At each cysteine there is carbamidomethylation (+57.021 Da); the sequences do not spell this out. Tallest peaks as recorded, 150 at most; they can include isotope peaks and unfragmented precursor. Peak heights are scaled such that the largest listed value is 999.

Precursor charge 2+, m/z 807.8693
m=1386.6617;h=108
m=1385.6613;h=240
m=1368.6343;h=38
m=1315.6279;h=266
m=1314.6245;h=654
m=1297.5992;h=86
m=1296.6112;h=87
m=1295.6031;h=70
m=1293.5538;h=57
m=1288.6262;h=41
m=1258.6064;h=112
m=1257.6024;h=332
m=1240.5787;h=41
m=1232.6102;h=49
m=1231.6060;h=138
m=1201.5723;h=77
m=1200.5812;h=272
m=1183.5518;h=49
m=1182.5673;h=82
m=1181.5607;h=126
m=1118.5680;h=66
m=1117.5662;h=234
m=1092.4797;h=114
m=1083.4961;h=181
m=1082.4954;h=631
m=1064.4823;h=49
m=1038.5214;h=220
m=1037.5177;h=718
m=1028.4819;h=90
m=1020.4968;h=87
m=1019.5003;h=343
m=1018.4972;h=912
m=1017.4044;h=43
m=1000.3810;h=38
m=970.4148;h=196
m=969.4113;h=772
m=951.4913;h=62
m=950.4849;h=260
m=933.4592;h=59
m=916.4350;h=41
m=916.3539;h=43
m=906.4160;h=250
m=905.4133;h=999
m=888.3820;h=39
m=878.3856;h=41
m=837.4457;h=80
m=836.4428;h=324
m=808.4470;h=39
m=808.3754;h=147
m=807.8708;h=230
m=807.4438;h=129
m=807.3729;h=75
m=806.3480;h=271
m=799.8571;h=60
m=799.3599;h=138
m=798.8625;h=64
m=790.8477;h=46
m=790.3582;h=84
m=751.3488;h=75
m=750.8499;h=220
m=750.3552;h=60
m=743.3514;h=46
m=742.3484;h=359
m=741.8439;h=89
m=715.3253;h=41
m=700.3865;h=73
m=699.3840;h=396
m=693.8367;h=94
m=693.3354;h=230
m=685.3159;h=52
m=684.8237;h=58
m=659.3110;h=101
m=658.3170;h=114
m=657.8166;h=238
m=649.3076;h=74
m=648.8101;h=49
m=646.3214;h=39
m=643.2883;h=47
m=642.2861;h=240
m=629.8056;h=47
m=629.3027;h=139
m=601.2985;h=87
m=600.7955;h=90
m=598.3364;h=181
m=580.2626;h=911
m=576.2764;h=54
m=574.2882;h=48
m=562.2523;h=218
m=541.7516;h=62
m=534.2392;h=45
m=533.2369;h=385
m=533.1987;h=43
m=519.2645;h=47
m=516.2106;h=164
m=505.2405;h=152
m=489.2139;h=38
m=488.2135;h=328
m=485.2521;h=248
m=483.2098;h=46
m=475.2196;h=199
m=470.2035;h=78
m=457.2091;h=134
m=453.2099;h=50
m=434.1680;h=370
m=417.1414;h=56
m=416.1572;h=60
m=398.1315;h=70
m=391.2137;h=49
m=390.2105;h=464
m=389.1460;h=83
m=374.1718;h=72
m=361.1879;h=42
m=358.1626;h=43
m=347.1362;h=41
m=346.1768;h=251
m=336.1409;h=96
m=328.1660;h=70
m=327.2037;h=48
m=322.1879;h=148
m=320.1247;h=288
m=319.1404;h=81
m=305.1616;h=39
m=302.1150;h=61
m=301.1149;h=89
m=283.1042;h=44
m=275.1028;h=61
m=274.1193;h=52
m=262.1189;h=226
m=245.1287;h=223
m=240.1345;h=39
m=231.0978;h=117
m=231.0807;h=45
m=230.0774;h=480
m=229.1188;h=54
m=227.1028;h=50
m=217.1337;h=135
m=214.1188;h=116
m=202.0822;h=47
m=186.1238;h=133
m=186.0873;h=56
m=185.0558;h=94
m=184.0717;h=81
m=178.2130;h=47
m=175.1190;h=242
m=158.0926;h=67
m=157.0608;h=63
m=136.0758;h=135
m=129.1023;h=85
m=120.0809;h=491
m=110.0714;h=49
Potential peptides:
* NN[Deamidated]AGGYSNHTLYFR [85%]
* N[Deamidated]NAGGYSNHTLYFR [15%]
Localization is not certain.
Molecular formula: C71H99N21O23
Intensity explained: 41%
Bond coverage: 13 of 13
Residues the ladder does not order: none
Explained peaks (first sequence):
immonium H	110.0714
immonium F	120.0809
immonium Y	136.0758
y1-NH3	158.0926
y1	175.1190
int. AGG	186.0873
a2	202.0822
b2	230.0774
b2 M+1	231.0807
b3-H2O	283.1042
b3	301.1149
y2-NH3	305.1616
y2	322.1879
b5-NH3	398.1315
y3	485.2521
y8++	519.2645
y4	598.3364
y9++	600.7955
y9++ M+1	601.2985
y10++	629.3027
y10++ M+1	629.8056
y11-H2O++	648.8101
y11-NH3++	649.3076
y11++	657.8166
y11++ M+1	658.3170
y12-NH3++	684.8237
y12-NH3++ M+1	685.3159
y12++	693.3354
y12++ M+1	693.8367
y5	699.3840
y5 M+1	700.3865
y13-H2O++	741.8439
y13++	750.8499
y13++ M+1	751.3488
prec-H2O++	798.8625
prec-NH3++	799.3599
prec-NH3++ M+1	799.8571
prec++	807.8708
prec++ M+1	808.3754
y6	836.4428
y6 M+1	837.4457
b9	916.3539
y7-NH3	933.4592
y7	950.4849
y7 M+1	951.4913
b10-NH3	1000.3810
b10	1017.4044
y8	1037.5177
y8 M+1	1038.5214
y9-NH3	1183.5518
y9	1200.5812
y9 M+1	1201.5723
y10-NH3	1240.5787
y10	1257.6024
y10 M+1	1258.6064
b12	1293.5538
y11-H2O	1296.6112
y11-H2O M+1	1297.5992
y11	1314.6245
y11 M+1	1315.6279
y12-NH3	1368.6343
y12	1385.6613
y12 M+1	1386.6617

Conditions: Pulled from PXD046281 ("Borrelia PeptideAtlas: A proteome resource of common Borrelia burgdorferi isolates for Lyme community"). The sample derives from Borreliella burgdorferi. Recorded for this sample: run type: fraction series; strain: B31-5A4; extract: total proteome, high pH reversed-phase fractionation; fraction: fraction 5.